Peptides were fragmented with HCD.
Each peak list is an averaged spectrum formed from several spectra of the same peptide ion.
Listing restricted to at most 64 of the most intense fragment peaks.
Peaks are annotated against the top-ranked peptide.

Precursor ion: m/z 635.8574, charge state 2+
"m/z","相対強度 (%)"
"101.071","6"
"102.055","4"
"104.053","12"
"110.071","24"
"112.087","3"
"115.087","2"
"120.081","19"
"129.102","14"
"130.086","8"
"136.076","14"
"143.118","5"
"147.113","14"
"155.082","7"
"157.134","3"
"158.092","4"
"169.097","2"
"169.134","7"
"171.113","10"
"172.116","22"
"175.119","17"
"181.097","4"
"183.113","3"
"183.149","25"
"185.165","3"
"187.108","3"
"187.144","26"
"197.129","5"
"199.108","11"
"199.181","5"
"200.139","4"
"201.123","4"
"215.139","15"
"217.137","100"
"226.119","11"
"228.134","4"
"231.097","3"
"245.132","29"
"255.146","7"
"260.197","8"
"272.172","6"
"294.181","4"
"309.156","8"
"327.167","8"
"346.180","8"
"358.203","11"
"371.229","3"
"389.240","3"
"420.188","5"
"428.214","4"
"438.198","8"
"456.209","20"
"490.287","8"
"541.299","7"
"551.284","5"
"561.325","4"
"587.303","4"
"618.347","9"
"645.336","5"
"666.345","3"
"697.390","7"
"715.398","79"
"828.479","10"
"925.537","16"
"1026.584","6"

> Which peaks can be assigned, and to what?
147.113 (y1 +K); 260.197 (y2 +L); 389.240 (y3 +E); 490.287 (y4 +T); 561.325 (y5 +A); 618.347 (y6 +G); 715.398 (y7 +P); 358.203 (y7++); 828.479 (y8 +L); 925.537 (y9 +P); 1026.584 (y10 +T); 245.132 (b2 +MI); 346.180 (b3 +T); 129.102 (y1-H2O); 130.086 (y1-NH3); 371.229 (y3-H2O); 697.390 (y7-H2O); 217.137 (a2); 155.082 (int(PG)); 171.113 (int(TP-CO)); 181.097 (int(TP-H2O)); 187.144 (int(IT-CO)); 197.129 (int(IT-H2O)); 199.108 (int(TP)); 215.139 (int(IT)); 226.119 (int(PGA)); 231.097 (int(TE)); 327.167 (int(PGAT)); 456.209 (int(PGATE)); 102.055 (imm E); 104.053 (imm M)

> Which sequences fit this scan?
MITPLPGATELK (prob. 0.99)